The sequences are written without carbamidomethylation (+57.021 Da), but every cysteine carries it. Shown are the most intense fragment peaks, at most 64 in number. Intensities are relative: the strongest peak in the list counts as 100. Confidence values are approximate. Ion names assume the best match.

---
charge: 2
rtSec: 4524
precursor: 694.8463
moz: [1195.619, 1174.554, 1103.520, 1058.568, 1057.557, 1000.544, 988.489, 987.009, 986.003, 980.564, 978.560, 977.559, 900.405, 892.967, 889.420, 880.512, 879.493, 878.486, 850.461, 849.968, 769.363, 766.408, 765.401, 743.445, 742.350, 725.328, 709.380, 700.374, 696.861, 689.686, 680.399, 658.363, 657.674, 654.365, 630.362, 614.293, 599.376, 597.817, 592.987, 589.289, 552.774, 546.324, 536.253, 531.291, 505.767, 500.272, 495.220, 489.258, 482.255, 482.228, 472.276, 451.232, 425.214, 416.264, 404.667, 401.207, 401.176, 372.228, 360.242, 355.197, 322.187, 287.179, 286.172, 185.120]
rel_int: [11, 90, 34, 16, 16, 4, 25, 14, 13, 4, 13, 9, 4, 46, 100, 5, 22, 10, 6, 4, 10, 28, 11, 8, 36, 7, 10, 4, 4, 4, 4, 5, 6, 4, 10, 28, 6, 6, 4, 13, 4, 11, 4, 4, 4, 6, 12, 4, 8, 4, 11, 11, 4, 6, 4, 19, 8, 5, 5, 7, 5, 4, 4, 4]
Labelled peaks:
ion	m/z
y2	322.187
y3	451.232
y4	614.293
y5	742.350
y6	889.420
y7	988.489
y8	1103.520
y9	1174.554
b4	401.207
b5	500.272
y5-NH3	725.328
a5	472.276
ID: TIADVFQYEFR
Posterior probability: 99%
Calculated mass: 1387.6772 Da; Intensity explained: 46%; Bonds covered: 8 of 10; Measured neutral mass: 1387.678 Da; Order taken from the database: T1-I2, F10-R11

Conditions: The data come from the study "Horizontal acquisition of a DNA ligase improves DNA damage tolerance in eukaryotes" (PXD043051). Species: Adineta vaga. Recorded for this sample: material: whole animal soluble protein extract. The peptides result from digestion with trypsin. Instrument used: timsTOF Pro.